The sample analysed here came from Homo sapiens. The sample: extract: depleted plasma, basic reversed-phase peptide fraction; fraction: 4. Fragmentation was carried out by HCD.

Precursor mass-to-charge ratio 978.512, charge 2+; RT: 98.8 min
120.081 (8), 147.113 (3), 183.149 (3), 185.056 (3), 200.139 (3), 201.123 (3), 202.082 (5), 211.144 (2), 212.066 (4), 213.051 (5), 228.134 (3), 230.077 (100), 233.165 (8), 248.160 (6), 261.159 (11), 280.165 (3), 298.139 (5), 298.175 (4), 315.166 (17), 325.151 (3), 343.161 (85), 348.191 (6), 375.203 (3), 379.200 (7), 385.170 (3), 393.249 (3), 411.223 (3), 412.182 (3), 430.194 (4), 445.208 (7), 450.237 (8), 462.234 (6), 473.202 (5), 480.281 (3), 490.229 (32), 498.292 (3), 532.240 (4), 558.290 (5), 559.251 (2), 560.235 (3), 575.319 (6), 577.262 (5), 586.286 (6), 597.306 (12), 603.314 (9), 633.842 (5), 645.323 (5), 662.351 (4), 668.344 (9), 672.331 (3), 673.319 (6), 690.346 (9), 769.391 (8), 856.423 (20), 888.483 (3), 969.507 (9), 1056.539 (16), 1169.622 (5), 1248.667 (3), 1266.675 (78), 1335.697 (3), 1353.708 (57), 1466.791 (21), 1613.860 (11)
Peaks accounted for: y1 +K 147.113 | y2 +T 248.160 | y3 +M 379.200 | y4 +A 450.237 | y5 +F 597.306 | y6 +A 668.344 | y7 +T 769.391 | y8 +S 856.423 | y9 +I 969.507 | y10 +S 1056.539 | y11 +L 1169.622 | y12 +P 1266.675 | y12++ 633.842 | y13 +S 1353.708 | y14 +L 1466.791 | y15 +F 1613.860 | b2 +DN 230.077 | b3 +I 343.161 | b4 +F 490.229 | b5 +L 603.314 | b6 +S 690.346 | y12-H2O 1248.667 | y13-H2O 1335.697 | b2-H2O 212.066 | b2-NH3 213.051 | b3-H2O 325.151 | b4-NH3 473.202 | b5-NH3 586.286 | b6-H2O 672.331 | b6-NH3 673.319 | a2 202.082 | a3 315.166 | a4 462.234 | a5 575.319 | a6 662.351 | int PL-CO 183.149 | int NI-CO 200.139 | int LS 201.123 | int PL 211.144 | int NI 228.134 | int IF-CO 233.165 | int IF 261.159 | int LSP-H2O 280.165 | int LSP 298.175 | int FLS 348.191 | int NIF 375.203 | int PLSIS 498.292 | Imm-F 120.081
Possible peptides:
#1 DNIFLSPLSISTAFAMTK, 0.99
Molecular formula: C89H142N20O27S | Theoretical neutral mass: 1955.0074 Da | Cleavages seen: 16 of 17 | Source protein: Antithrombin-III (SERPINC1, P01008) | Residues: 106-123 | Organism: Homo sapiens | Neutral mass: 1955.009 Da | Residues the ladder does not order: D1-N2